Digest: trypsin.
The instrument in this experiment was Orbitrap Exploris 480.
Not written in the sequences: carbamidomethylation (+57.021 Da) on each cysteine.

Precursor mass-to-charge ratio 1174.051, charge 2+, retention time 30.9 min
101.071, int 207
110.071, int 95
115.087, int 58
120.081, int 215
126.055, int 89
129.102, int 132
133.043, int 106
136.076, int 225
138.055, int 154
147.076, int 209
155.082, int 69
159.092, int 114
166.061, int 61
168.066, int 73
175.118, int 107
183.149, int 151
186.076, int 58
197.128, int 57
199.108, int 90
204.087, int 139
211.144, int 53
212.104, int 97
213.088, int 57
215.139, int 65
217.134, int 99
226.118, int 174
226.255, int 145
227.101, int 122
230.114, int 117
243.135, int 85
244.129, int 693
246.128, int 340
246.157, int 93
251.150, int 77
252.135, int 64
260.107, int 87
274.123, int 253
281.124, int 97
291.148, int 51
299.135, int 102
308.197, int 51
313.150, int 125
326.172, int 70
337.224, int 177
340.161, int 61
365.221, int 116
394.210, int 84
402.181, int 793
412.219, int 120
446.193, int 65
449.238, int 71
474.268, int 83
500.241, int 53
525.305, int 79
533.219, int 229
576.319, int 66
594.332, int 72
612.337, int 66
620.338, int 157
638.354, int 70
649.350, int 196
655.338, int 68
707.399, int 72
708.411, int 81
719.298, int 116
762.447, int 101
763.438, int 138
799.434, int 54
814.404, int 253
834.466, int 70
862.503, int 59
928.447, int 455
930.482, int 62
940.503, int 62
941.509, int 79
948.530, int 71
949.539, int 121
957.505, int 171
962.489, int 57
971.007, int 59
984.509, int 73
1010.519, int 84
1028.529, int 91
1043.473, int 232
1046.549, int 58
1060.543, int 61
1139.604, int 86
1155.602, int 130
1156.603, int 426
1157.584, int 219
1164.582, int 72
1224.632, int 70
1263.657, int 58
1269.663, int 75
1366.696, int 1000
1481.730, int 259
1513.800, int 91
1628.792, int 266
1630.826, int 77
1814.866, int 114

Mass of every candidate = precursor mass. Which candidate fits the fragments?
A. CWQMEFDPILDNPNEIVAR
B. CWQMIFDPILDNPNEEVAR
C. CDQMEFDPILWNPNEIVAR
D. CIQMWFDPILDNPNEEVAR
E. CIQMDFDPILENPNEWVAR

Answer D: CIQMWFDPILDNPNEEVAR. Matching the b and y ions to the spectrum gives 2 for A, 11 for B, 2 for C, 15 for D and 6 for E.

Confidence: very strong
Peak assignments: imm. Q = 101.071; imm. F = 120.081; a1 = 133.043; imm. W = 159.092; y1 = 175.118; a2 = 246.128; y2 = 246.157; b2 = 274.123; int(DPI) = 326.172; b3 = 402.181; y4 = 474.268; b4 = 533.219; b5 = 719.298; y7 = 814.404; y8 = 928.447; y9 = 1043.473; y11 = 1269.663; y12 = 1366.696; y13 = 1481.730; y14 = 1628.792; y15 = 1814.866